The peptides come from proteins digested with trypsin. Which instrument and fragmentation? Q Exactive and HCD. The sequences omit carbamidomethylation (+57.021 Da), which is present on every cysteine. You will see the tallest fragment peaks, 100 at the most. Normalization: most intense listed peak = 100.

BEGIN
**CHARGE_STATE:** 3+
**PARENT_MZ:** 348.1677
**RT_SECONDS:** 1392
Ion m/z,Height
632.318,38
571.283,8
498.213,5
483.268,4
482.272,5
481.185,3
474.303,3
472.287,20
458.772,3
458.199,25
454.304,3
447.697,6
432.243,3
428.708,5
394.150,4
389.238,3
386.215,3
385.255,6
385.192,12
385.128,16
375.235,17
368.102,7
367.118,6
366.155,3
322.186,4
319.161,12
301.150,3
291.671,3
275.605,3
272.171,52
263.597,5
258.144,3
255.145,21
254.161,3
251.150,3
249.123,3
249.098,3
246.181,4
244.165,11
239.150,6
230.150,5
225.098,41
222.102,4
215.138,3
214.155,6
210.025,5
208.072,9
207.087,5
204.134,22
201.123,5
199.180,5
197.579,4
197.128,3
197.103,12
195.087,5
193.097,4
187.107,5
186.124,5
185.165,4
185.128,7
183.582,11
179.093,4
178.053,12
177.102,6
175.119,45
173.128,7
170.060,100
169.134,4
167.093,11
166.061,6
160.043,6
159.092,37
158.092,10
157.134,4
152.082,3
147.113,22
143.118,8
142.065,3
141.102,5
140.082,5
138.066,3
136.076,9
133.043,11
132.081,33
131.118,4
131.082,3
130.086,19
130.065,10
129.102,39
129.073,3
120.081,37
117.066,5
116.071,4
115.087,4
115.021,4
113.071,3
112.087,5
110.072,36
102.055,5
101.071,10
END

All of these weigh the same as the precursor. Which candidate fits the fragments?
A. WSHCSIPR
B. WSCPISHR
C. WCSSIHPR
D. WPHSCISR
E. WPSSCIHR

A, which is WSHCSIPR. Matching the b and y ions to the spectrum gives 7 for A, 3 for B, 3 for C, 3 for D and 3 for E.

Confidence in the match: confident
Assignments: 110.072 = Imm-H | 112.087 = Imm-R-NH3 | 133.043 = Imm-C(cam) | 158.092 = y1-NH3 | 159.092 = Imm-W | 175.119 = y1 | 254.161 = y2-H2O | 255.145 = y2-NH3 | 272.171 = y2 | 367.118 = internal-SHC-H2O | 385.128 = internal-SHC | 385.192 = y6(2+) | 385.255 = y3 | 428.708 = y7(2+) | 472.287 = y4 | 498.213 = internal-HCSI | 632.318 = y5
Looks chimeric with: REGDLVTVR/3 at m/z 348.86, with 375.235 = y3 | 458.199 = b4 | 474.303 = y4 | 571.283 = b5